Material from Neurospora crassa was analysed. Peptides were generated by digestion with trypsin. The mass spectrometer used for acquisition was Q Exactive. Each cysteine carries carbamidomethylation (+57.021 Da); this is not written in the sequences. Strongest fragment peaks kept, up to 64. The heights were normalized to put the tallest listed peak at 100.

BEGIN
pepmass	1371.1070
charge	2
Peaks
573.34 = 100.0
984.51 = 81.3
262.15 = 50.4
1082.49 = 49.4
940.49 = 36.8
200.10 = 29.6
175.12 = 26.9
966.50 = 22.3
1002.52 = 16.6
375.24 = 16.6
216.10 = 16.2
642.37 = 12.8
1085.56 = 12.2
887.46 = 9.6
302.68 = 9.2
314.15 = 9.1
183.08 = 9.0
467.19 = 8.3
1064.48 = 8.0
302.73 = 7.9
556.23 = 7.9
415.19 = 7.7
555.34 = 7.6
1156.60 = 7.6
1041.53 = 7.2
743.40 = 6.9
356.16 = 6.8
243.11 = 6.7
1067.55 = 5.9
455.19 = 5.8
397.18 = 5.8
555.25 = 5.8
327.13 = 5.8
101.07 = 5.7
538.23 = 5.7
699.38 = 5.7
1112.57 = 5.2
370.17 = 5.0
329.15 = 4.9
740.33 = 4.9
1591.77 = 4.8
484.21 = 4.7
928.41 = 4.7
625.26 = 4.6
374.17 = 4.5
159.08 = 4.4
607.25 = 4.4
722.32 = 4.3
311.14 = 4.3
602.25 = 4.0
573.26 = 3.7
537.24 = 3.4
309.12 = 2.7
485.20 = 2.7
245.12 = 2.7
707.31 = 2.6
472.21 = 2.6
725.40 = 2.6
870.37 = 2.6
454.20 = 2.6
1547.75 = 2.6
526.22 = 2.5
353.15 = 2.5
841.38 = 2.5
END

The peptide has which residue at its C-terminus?
R, arginine.

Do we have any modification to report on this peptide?
Yep: phosphorylation on S23.

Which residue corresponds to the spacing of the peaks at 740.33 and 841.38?
The gap is 101.05, which matches threonine (T), residue mass 101.05.

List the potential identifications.
AQNTGTSTGSFGSGSFATPGSTS(ph)PTLSR
Chance of being right: 0.99

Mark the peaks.
y1 +R (175.12); y2 +S (262.15); y3 +L (375.24); y5 +PT (573.34); y6 +S(ph) (740.33); y7 +T (841.38); y8 +S (928.41); y10 +PG (1082.49); b2 +AQ (200.10); b3 +N (314.15); b4 +T (415.19); b5 +G (472.21); b6 +T (573.26); y2-17 (245.12); y6-18 (722.32); y7-98 (743.40); y9-98 (887.46); y10-98 (984.51); y10-18 (1064.48); y11-98 (1085.56); y12-98 (1156.60); y17-98 (1591.77); b2-17 (183.08); b4-18 (397.18); b5-18 (454.20); b5-17 (455.19); b6-18 (555.25); b6-17 (556.23); int(TG) (159.08); int(NT) (216.10); int(QN) (243.11); int(NTGT) (374.17); imm. Q (101.07)